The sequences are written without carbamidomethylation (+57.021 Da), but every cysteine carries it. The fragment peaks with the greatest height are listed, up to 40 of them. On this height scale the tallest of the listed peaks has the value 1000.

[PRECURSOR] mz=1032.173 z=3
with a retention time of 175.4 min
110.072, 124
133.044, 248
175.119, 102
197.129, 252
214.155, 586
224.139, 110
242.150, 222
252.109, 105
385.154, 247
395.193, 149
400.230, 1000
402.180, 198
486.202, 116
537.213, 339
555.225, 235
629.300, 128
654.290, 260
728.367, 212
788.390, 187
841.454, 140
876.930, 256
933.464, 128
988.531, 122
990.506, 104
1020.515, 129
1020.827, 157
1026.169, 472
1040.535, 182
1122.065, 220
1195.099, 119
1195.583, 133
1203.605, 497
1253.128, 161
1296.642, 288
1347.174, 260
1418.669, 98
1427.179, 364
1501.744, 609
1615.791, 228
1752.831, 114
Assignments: y3 = 400.23, y14 = 1501.74, a2 = 214.16, y21^2+ = 1203.61, p-18^3+ = 1026.17, y25^2+ = 1427.18, y23^2+ = 1296.64, y24^2+ = 1347.17, y16^2+ = 876.93, immonium C(cam) = 133.04, b3-17 = 385.15, y15 = 1615.79, b2 = 242.15, y20^2+ = 1122.07, y6 = 728.37, b3 = 402.18, b13-18^2+ = 788.39, y19^2+ = 1040.54, y22^2+ = 1253.13, y7 = 841.45, y17^2+ = 933.46, y5 = 629.30, immonium H = 110.07, y8 = 988.53, y21-17^2+ = 1195.10, b4-17 = 486.20, y16 = 1752.83, b2-18 = 224.14, internal HN = 252.11, y1 = 175.12, y25-17^2+ = 1418.67
Sequences that fit: {"QLCTSVYYTIIHNPNGSGTFIVNDPQR": "99%"}
Modified residues: only the fixed ones; Intensity explained: 82%; From protein: Titin (TTN, Q8WZ42); Precursor neutral mass: 3093.497 Da; Stretches of unproven order: Q1-L2, T9-I10, P14-T19, N23-D24, P25-Q26

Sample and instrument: Taxonomy: Homo sapiens. Left ventricular myocardial biopsies from patients with aortic valve stenosis, mitral valve regurgitation and healthy donor hearts were profiled by label-free proteomics to find disease- and sex-specific protein changes. Individual samples were measured on an Orbitrap Fusion, and a pooled reference peptide mix from all groups was measured on a Q Exactive HF-X. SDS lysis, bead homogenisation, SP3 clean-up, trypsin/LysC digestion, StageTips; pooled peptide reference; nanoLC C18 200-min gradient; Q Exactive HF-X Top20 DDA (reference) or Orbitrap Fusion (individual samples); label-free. Digest: trypsin. Frag. method: HCD.